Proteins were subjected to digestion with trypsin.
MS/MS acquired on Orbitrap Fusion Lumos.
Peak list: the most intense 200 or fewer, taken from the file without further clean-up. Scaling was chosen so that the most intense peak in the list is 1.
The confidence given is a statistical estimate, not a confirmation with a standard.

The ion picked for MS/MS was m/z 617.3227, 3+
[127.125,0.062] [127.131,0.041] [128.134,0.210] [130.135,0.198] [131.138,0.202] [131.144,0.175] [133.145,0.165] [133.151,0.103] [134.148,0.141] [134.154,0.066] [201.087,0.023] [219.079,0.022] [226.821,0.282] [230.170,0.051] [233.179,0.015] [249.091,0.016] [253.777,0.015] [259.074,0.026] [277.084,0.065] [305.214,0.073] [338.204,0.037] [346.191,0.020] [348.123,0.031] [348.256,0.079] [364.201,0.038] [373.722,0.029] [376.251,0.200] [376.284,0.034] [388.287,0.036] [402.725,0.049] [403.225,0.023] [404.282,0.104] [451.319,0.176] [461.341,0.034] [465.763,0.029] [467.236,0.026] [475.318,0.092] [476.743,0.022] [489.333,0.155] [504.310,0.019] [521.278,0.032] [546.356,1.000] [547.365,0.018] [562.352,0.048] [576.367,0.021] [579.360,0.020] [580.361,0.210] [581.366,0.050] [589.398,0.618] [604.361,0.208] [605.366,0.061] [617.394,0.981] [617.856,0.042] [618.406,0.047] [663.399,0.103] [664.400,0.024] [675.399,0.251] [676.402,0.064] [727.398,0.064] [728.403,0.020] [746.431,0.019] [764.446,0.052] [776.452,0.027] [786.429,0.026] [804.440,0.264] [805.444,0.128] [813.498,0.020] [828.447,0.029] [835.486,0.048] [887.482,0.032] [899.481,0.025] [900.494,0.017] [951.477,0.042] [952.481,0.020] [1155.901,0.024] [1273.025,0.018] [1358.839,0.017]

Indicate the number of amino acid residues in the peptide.
Residue count: 11.

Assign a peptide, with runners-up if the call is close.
{"[TMTpro]-VAEAEM[Oxidation]ATM[Oxidation]EK[TMTpro]": "99%"}

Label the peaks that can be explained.
127.13  reporter
127.13  reporter
128.13  reporter
130.14  reporter
131.14  reporter
131.14  reporter
133.15  reporter
133.15  reporter
134.15  reporter
134.15  reporter
305.21  intact tag
348.12  int. AEM[Oxidation]
364.20  y3++
376.28  a1
404.28  b1
451.32  y1
475.32  b2
562.35  y2-H2O
576.37  a3
580.36  y2
581.37  y2 13C
604.36  b3
605.37  b3 13C
663.40  y3-CH4SO
664.40  y3-CH4SO 13C
675.40  b4
676.40  b4 13C
727.40  y3
728.40  y3 13C
764.45  y4-CH4SO
786.43  b5-H2O
804.44  b5
805.44  b5 13C
828.45  y4
835.49  y5-CH4SO
887.48  b6-CH4SO
899.48  y5
951.48  b6
952.48  b6 13C

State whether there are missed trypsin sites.
It has none.